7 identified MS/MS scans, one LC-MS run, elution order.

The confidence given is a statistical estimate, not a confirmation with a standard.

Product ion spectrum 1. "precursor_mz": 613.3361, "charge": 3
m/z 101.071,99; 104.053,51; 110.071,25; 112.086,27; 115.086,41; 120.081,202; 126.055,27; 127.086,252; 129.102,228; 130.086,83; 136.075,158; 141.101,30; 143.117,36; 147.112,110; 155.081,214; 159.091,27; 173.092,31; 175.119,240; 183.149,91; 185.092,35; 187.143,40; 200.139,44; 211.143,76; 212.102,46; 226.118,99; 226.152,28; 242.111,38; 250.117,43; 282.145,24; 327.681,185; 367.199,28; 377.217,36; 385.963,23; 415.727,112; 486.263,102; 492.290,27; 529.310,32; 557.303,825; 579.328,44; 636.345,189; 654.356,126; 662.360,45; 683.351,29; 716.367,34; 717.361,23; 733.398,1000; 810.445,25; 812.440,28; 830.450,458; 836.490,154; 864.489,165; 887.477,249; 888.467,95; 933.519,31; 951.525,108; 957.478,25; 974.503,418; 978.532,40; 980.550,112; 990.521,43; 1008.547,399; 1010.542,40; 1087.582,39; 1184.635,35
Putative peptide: LRSEAPPLSGPPGSGFLR, probability 0.99
Molecular formula: C82H132N24O24
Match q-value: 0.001
Observed mass: 1836.986 Da
Ion assignments: imm. R-17 (112.086), imm. F (120.081), b_2-17^2 (127.086), internal GP (155.081), y_1 (175.119), internal PL-28 (183.149), internal PL (211.143), internal SGP (242.111), b_6^2 (327.681), y_7^2 (367.199), y_8^2 (415.727), b_4 (486.263), y_4 (492.290), a_5 (529.310), b_5 (557.303), y_5 (579.328), y_6 (636.345), b_6 (654.356), y_7-17 (716.367), y_7 (733.398), y_8-18 (812.440), y_8 (830.450), b_8 (864.489), y_9 (887.477), b_9-18 (933.519), b_9 (951.525), y_10-17 (957.478), y_10 (974.503), a_10 (980.550), b_10-18 (990.521), b_10 (1008.547), y_11 (1087.582), y_12 (1184.635)

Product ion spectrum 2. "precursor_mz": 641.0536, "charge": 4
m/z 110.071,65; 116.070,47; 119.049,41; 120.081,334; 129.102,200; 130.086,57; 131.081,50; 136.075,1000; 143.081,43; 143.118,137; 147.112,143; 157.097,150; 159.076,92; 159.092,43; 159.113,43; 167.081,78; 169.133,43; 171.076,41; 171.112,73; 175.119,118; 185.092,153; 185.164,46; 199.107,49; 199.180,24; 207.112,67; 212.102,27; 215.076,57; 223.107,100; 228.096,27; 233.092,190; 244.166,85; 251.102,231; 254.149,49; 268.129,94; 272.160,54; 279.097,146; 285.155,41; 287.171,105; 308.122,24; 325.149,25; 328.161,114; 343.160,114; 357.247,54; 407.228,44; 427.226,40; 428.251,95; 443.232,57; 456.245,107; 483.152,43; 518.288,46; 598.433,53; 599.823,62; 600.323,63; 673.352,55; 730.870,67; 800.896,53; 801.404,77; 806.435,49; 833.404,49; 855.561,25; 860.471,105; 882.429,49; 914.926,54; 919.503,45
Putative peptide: YDPSTGIYGM[+15.9949]DFYVHLSRPGNR, probability 0.90
Molecular formula: C114H165N31O35S
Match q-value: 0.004
Observed mass: 2560.185 Da
Ion assignments: imm. H (110.071), imm. F (120.081), imm. Y (136.075), y_1 (175.119), a_2 (251.102), internal TGI-18 (254.149), internal TGI (272.160), b_2 (279.097), internal PSTG (343.160), y_4 (443.232), internal PSTGI (456.245), internal YGM[+15.9949]D (483.152), y_9^2 (518.288), y_10^2 (599.823), y_10^2 13C (600.323), y_11^2 (673.352), y_12^2 (730.870), y_8-17 (919.503)

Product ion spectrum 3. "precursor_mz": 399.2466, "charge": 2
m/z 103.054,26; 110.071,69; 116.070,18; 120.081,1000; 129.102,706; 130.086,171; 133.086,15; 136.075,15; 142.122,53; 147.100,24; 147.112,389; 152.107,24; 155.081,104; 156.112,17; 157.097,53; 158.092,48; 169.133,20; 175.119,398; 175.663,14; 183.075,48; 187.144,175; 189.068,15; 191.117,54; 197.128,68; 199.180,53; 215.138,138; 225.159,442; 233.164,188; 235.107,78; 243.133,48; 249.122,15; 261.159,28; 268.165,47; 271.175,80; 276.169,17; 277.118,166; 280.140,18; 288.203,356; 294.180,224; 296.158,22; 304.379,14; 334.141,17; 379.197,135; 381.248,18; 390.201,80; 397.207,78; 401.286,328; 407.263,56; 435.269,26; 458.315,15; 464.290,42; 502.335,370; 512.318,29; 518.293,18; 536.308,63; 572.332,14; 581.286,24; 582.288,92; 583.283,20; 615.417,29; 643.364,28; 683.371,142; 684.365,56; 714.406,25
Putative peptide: [-17.0265]-QALTIIR, probability 0.90
Molecular formula: C36H64N10O10
Observed mass: 796.479 Da
Ion assignments: a_2 (155.081), y_1-17 (158.092), y_1 (175.119), b_2 (183.075), a_3 (268.165), y_2-17 (271.175), y_2 (288.203), b_3 (296.158), b_4-18 (379.197), b_4 (397.207), y_3 (401.286), y_4 (502.335), y_5 (615.417)

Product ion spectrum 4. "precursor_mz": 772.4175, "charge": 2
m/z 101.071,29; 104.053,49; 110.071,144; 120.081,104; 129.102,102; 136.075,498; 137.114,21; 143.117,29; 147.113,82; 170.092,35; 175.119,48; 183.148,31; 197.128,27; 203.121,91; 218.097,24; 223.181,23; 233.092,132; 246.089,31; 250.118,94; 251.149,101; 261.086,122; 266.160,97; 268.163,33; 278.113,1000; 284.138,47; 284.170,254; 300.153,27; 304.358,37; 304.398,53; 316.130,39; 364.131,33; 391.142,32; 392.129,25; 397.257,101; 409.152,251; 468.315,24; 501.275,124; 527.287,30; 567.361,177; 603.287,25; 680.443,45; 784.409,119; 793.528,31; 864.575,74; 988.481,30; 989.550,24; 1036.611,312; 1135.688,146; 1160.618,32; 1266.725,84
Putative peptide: YNMVADALVGIIHK, probability 0.98
Molecular formula: C70H114N18O19S
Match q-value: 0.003
Observed mass: 1542.820 Da
Ion assignments: imm. M (104.053), imm. H (110.071), y_1-18 (129.102), imm. Y (136.075), y_1 (147.113), internal NM-28 (218.097), internal NM (246.089), a_2 (250.118), internal IH (251.149), b_2-17 (261.086), y_2-18 (266.160), b_2 (278.113), y_2 (284.170), internal DAL (300.153), b_3-18 (391.142), b_3-17 (392.129), y_3 (397.257), b_3 (409.152), y_5 (567.361), y_10 (1036.611), y_11 (1135.688), y_12 (1266.725)

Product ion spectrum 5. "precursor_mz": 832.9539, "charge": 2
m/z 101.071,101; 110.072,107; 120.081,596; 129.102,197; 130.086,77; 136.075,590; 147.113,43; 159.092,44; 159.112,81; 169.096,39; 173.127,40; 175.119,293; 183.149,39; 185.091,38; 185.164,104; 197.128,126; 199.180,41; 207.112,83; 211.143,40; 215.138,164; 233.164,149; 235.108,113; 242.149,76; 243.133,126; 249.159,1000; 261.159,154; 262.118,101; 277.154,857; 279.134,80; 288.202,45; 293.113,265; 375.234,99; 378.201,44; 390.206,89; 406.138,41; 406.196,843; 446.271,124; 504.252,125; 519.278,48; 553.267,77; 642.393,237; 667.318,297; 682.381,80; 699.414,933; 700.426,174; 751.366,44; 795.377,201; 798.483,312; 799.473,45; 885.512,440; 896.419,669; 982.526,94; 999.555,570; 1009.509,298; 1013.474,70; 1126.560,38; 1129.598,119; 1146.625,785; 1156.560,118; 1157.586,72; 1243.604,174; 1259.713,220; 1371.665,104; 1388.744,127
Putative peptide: LYEIFNSVGPVASIR, probability 0.99
Molecular formula: C77H121N19O22
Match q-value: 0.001
Observed mass: 1663.893 Da
Ion assignments: imm. F (120.081), imm. Y (136.075), y_1 (175.119), internal PV (197.128), internal EI-28 (215.138), internal IF-28 (233.164), internal EI (243.133), a_2 (249.159), internal IF (261.159), internal FN (262.118), b_2 (277.154), y_2 (288.202), internal YE (293.113), y_3 (375.234), a_3 (378.201), b_3 (406.196), y_4 (446.271), b_4 (519.278), internal YEIF (553.267), y_6 (642.393), y_7-17 (682.381), y_7 (699.414), y_8 (798.483), y_9 (885.512), y_10-17 (982.526), y_10 (999.555), y_11-17 (1129.598), y_11 (1146.625), y_12 (1259.713), y_13 (1388.744)

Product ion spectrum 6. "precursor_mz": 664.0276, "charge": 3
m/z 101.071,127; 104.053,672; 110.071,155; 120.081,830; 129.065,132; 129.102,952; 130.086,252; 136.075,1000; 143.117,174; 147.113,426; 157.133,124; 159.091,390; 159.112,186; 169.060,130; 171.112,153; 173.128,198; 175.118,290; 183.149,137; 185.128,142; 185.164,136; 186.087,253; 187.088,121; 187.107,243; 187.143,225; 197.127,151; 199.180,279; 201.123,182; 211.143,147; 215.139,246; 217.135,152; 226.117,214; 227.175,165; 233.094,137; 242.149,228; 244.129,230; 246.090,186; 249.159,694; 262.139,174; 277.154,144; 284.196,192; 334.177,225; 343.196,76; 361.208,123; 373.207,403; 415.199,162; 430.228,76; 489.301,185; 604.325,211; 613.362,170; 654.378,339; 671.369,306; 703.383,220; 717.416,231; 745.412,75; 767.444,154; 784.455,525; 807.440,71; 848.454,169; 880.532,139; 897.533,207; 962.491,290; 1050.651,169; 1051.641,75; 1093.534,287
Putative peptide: VSDKIQLIMNMLDKVDK, probability 0.99
Molecular formula: C86H152N22O27S2
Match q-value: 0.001
Observed mass: 1989.061 Da
Ion assignments: imm. Q (101.071), imm. M (104.053), y_1-18 (129.102), y_1-17 (130.086), y_1 (147.113), a_2 (159.112), b_2 (187.107), y_2-18 (244.129), y_2 (262.139), y_3-18 (343.196), y_3 (361.208), b_4 (430.228), y_4 (489.301), y_5 (604.325), b_6 (671.369), y_6 (717.416), b_7 (784.455), y_7 (848.454), b_8 (897.533), y_8 (962.491), y_9 (1093.534)

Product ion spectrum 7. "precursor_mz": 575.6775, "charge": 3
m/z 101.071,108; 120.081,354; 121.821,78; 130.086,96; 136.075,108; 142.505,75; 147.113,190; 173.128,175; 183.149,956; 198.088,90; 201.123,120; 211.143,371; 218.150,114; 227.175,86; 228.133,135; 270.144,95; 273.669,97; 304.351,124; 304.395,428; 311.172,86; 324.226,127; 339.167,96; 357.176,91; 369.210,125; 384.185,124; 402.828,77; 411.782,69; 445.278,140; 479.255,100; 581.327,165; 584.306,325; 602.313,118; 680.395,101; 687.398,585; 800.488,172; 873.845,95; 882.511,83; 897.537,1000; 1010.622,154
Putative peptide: ISSVQSILPILEQVAK, probability 0.99
Molecular formula: C78H137N19O24
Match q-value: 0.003
Observed mass: 1724.011 Da
Ion assignments: imm. Q (101.071), y_1-17 (130.086), y_1 (147.113), a_2 (173.128), internal LP-28 (183.149), b_2 (201.123), internal LP (211.143), y_2 (218.150), internal IL (227.175), internal VQ (228.133), b_3-18 (270.144), internal ILP (324.226), internal EQV-18 (339.167), internal EQV (357.176), b_4-18 (369.210), y_4 (445.278), internal PILEQ (581.327), b_6-18 (584.306), b_6 (602.313), internal PILEQV (680.395), y_6 (687.398), y_7 (800.488), y_8 (897.537), y_9 (1010.622)

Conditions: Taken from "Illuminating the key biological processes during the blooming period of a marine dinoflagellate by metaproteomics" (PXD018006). Species of origin: Prorocentrum donghaiense. Experimental condition: material: cells (field phytoplankton); setting: coastal sea, dinoflagellate bloom area; extract: tryptic peptides, high-pH reversed-phase fraction. The protease here was trypsin. Data were collected with HCD fragmentation on Q Exactive HF.